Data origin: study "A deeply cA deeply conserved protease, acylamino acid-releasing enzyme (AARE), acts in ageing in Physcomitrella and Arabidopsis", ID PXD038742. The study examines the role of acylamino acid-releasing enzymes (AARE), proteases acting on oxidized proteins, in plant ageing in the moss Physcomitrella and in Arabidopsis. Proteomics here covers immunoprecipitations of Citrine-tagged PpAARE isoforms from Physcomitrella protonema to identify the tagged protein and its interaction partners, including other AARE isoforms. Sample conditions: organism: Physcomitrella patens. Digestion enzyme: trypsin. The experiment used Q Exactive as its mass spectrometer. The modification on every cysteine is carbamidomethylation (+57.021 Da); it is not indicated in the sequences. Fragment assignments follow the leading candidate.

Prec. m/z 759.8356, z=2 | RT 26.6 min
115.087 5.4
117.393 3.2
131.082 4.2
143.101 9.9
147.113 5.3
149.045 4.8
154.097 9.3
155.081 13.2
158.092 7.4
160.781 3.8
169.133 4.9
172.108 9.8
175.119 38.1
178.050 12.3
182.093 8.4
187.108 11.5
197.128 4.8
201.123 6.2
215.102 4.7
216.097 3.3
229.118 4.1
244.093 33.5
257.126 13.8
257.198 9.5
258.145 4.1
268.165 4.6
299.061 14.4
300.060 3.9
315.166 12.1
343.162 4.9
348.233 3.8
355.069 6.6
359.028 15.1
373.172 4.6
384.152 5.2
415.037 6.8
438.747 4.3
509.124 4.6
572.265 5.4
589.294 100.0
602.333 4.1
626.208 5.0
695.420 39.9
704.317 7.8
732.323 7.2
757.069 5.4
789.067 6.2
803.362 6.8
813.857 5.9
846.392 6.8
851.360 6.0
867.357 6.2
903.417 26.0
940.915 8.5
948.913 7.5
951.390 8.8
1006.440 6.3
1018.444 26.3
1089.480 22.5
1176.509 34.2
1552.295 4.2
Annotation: 175.119 -> y1 +R | 589.294 -> y5 | 704.317 -> y6 +D | 846.392 -> y8 +AA | 903.417 -> y9 +G | 1018.444 -> y10 +D | 1089.480 -> y11 +A | 1176.509 -> y12 +S | 244.093 -> b3 +GAD | 343.162 -> b4 +V | 158.092 -> y1-NH3 | 572.265 -> y5-NH3 | 216.097 -> a3 | 315.166 -> a4 | 187.108 -> int VS | 215.102 -> int DV | 258.145 -> int VSA | 373.172 -> int ADVS
Matches: {"GADVSADGAADPTSER": 0.99}
Chemical formula: C59H95N19O28
Calculated mass: 1517.6594 Da
Mass error: -1.8 ppm
Explained intensity: 52%
Backbone bonds with an ion: 9 of 15
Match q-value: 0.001
Protein match: Intron-binding protein aquarius (LOC112274104, A0A2K1IRD9)
Neutral mass: 1517.657 Da
Stretches of unproven order: G1-D3, P12-E15